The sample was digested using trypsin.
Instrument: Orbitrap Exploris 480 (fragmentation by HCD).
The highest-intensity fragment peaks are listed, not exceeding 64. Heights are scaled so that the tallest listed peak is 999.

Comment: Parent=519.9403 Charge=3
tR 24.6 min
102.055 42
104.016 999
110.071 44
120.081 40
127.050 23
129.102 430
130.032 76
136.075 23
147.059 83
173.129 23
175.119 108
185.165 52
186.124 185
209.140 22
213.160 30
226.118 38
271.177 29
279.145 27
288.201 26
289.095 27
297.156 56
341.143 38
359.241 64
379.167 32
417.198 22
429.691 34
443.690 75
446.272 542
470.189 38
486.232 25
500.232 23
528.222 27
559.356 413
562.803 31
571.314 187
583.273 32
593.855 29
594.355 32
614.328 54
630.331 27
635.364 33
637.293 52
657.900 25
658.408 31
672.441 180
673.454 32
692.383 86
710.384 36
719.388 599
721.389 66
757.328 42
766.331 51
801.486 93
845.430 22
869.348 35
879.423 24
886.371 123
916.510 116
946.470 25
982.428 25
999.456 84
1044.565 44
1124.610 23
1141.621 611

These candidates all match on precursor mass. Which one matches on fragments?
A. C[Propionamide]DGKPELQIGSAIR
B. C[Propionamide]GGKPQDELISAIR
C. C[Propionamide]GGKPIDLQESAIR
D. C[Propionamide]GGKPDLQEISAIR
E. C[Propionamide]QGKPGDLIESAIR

Candidate B.

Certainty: 90%
Explained peaks:
m/z 175.119: y(1)
m/z 288.201: y(2)
m/z 359.241: y(3)
m/z 446.272: y(4)
m/z 559.356: y(5)
m/z 672.441: y(6)
m/z 801.486: y(7)
m/z 916.510: y(8)
m/z 1044.565: y(9)
m/z 1141.621: y(10)
m/z 571.314: y(10)++
m/z 635.364: y(11)++
m/z 692.383: y(13)++
m/z 289.095: b(3)
m/z 757.328: b(7)
m/z 379.167: b(7)++
m/z 886.371: b(8)
m/z 443.690: b(8)++
m/z 999.456: b(9)
m/z 500.232: b(9)++
m/z 271.177: y(2)-NH3
m/z 562.803: y(10)-NH3++
m/z 869.348: b(8)-NH3
m/z 982.428: b(9)-NH3
m/z 147.059: a(1)
m/z 186.124: int GK
m/z 226.118: int PQ
m/z 341.143: int PQD
m/z 470.189: int PQDE
m/z 583.273: int PQDEL
m/z 102.055: Imm-E